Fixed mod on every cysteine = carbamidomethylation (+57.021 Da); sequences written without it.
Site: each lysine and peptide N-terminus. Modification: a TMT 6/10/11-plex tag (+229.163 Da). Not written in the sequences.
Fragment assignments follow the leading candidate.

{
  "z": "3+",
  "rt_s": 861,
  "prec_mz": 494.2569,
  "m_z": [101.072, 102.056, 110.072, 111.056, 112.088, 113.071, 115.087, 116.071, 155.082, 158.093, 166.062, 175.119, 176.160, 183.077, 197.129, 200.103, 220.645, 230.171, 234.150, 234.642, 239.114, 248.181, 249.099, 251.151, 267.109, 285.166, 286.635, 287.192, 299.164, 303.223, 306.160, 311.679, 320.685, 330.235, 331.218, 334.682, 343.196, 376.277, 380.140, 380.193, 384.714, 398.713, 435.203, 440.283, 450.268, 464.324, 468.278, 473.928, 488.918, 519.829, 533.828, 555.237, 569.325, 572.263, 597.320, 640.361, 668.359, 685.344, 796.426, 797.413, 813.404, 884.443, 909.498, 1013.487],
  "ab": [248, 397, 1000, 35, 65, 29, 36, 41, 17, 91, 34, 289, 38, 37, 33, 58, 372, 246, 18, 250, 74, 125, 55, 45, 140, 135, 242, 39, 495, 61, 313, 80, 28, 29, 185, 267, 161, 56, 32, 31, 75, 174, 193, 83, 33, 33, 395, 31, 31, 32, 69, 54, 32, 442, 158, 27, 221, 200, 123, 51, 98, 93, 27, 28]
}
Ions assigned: {"175.119": "y1 +R", "306.160": "y2 +M", "435.203": "y3 +E", "572.263": "y4 +H", "286.635": "y4++", "685.344": "y5 +I", "813.404": "y6 +Q", "884.443": "y7 +A", "1013.487": "y8 +E", "331.218": "b1 +T", "468.278": "b2 +H", "234.642": "b2++", "597.320": "b3 +E", "299.164": "b3++", "668.359": "b4 +A", "334.682": "b4++", "398.713": "b5++ +Q", "909.498": "b6 +I", "158.093": "y1-NH3", "555.237": "y4-NH3", "450.268": "b2-H2O", "303.223": "a1", "440.283": "a2", "569.325": "a3", "640.361": "a4", "200.103": "int. AQ", "239.114": "int. HE-CO", "249.099": "int. HE-H2O", "251.151": "int. IH", "267.109": "int. HE", "380.193": "int. IHE", "101.072": "imm Q", "102.056": "imm E", "110.072": "imm H", "112.088": "imm R-NH3", "230.171": "whole tag"}
First choice: THEAQIHEMR (high)
PTMs: only the fixed ones
Backbone bonds with an ion: 9 of 9
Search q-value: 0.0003
Source protein: Myosin, heavy chain 11a, smooth muscle (MYH11, A0A669CGZ8)
Precursor neutral mass: 1479.749 Da

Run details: Taxon: Oreochromis niloticus niloticus. Nile tilapia were infected with a virulent Streptococcus agalactiae strain (HN016) or its attenuated passage-derived strain (YM001), alongside uninfected controls, to study how the pathogen causes acute meningitis. Host tissues were analysed by TMT-labelled quantitative proteomics with high-pH peptide fractionation. Conditions of this sample: fraction: 5. Enzyme used for proteolysis: trypsin. Instrument used: Q Exactive. Fragmentation used: HCD.